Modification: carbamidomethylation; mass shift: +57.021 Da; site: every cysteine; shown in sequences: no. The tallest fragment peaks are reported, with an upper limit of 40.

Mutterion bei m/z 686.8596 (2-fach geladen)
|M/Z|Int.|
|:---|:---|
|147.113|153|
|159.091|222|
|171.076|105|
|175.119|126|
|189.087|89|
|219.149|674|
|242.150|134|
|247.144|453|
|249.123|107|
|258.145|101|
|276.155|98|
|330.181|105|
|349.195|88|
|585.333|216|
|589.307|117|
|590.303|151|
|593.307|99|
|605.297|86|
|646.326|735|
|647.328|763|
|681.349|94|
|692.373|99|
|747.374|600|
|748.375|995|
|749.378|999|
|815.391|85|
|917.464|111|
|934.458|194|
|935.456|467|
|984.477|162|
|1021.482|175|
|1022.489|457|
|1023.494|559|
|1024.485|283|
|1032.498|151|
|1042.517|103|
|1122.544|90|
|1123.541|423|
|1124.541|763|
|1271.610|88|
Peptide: AGIVDHVYEIEK
Estimated confidence: 0.90
Next best: nothing close
Molecular formula: C62H97N15O20
Calculated monoisotopic mass: 1371.7034 Da
Mass error: +0.9 ppm
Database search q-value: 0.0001
Protein match: ADP-heptose--LPS heptosyltransferase II (B9G79_11320, A0A1Z3N9H3)
Organism: Bdellovibrio bacteriovorus
Precursor neutral mass: 1371.705 Da
Order not shown by the fragments: A1-I3, D5-H6, Y8-E9
Ion assignments: 147.11 = y(1) | 242.15 = b(3) | 258.15 = y(2)-H2O | 276.16 = y(2) | 593.31 = b(6) | 681.35 = y(5) | 692.37 = b(7) | 984.48 = b(9) | 1032.50 = y(8)

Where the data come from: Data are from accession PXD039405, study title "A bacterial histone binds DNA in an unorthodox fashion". For digestion, trypsin was used. The fragmentation method was HCD.